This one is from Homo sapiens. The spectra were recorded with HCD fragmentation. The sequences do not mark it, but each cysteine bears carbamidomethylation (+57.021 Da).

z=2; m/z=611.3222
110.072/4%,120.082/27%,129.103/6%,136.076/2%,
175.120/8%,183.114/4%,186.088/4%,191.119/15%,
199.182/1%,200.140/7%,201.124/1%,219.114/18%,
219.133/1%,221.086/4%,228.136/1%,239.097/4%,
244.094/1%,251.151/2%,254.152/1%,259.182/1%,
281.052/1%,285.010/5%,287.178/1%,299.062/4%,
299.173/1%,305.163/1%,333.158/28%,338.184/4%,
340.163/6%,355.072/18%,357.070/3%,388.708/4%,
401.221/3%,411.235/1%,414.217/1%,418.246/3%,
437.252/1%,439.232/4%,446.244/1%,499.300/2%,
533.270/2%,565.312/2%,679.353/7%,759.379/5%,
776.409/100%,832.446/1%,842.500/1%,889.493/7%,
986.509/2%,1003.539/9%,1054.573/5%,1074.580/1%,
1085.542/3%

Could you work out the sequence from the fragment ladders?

Precursor record: m/z 611.3222 | charge 2+ | neutral mass 1220.630 Da.

For the y series, read from the C-terminus and start from water plus a proton (19.018):
y1 175.120: +156.102 = R
y2 338.184: +163.064 = Y
y3 437.252: +99.068 = V
y4 565.312: +128.060 = Q
y5 679.353: +114.041 = N
y6 776.409: +97.056 = P
y7 889.493: +113.084 = L/I
y8 1003.539: +114.046 = N
y9 1074.580: +71.041 = A
Last y -> MH+ (whole peptide): 147.06 = F

b ions read from the N-terminal end; the starting point is a proton (1.007):
b2 219.114: +218.107 = a mass that would fit A + F
b3 333.158: +114.044 = N
b4 446.244: +113.086 = L/I

Peptide: FANLPNQVYR | calculated mass: 1220.630 Da. Telling L from I takes more than these masses.

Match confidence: very high, 99%
Fragment annotation: immonium F 120.082; immonium Y 136.076; y1+ 175.120; int. AN 186.088; a2+ 191.119; int. NL-CO 200.140; b2+ 219.114; int. NL 228.136; int. ANL 299.173; a3+ 305.163; b3+ 333.158; y2+ 338.184; int. PNQ 340.163; y6++ 388.708; a4+ 418.246; y3+ 437.252; int. NLPN 439.232; b4+ 446.244; y4+ 565.312; y5+ 679.353; y6-NH3+ 759.379; y6+ 776.409; y7+ 889.493; y8-NH3+ 986.509; y8+ 1003.539; y9+ 1074.580